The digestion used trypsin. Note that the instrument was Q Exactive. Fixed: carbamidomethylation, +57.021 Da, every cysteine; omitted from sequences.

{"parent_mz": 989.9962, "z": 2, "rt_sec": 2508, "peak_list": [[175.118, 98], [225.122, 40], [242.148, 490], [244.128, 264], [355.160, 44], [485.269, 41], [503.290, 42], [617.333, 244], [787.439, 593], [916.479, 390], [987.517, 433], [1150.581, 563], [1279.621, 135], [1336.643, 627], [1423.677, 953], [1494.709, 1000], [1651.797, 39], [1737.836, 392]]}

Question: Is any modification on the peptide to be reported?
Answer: No modification to report.

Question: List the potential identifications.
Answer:
1. LQSGVASGEYAEGLNSQIR (firm, 99%)

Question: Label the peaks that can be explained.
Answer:
175.118: y1+ +R
503.290: y4+ +SQI
617.333: y5+ +N
787.439: y7+ +GL
916.479: y8+ +E
987.517: y9+ +A
1150.581: y10+ +Y
1279.621: y11+ +E
1336.643: y12+ +G
1423.677: y13+ +S
1494.709: y14+ +A
1737.836: y17+ +SGV
242.148: b2+ +LQ
485.269: b5+ +SGV
225.122: b2-NH3+
244.128: int SGV